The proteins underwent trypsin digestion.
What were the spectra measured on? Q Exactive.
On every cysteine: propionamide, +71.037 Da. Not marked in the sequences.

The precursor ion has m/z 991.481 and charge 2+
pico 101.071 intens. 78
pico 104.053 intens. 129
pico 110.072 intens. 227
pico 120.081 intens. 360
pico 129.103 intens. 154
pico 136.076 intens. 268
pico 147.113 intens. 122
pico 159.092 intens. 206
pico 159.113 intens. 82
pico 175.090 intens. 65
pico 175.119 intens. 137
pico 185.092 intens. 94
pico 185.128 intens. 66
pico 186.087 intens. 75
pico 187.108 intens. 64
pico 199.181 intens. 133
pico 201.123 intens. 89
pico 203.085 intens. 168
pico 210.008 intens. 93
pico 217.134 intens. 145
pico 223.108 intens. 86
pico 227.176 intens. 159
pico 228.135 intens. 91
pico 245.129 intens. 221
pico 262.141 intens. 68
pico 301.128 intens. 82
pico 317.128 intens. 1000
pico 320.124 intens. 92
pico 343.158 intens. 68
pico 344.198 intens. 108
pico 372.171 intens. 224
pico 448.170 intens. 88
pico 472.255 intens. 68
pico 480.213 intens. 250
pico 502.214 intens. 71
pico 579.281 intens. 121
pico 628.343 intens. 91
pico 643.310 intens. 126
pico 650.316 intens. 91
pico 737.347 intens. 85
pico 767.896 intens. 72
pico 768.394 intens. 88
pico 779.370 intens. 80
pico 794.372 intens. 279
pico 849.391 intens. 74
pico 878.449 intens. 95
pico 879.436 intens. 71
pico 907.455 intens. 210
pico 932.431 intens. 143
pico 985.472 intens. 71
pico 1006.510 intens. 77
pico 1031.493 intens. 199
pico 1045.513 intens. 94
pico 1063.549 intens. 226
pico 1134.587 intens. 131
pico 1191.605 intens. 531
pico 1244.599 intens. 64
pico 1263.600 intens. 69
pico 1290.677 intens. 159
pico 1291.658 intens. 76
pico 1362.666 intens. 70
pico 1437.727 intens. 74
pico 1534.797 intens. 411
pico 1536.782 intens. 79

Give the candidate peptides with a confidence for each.
MANMPFVGAGVLGSAVSMDK (prob. 99%)

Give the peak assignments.
y1 147.113; y2 262.141; y4 480.213; y5 579.281; y6 650.316; y7 737.347; y8 794.372; y9 907.455; y10 1006.510; y11 1063.549; y12 1134.587; y13 1191.605; y14 1290.677; y15 1437.727; y16 1534.797; y16++ 767.896; b2 203.085; b3 317.128; b4 448.170; y1-H2O 129.103; a2 175.090; internal-VS-CO 159.113; internal-AN 186.087; internal-VS 187.108; internal-PF-CO 217.134; internal-VGA 228.135; internal-PF 245.129; internal-PFV 344.198; internal-PFVGA 472.255; Imm-M 104.053; Imm-F 120.081; y16++ M+1 768.394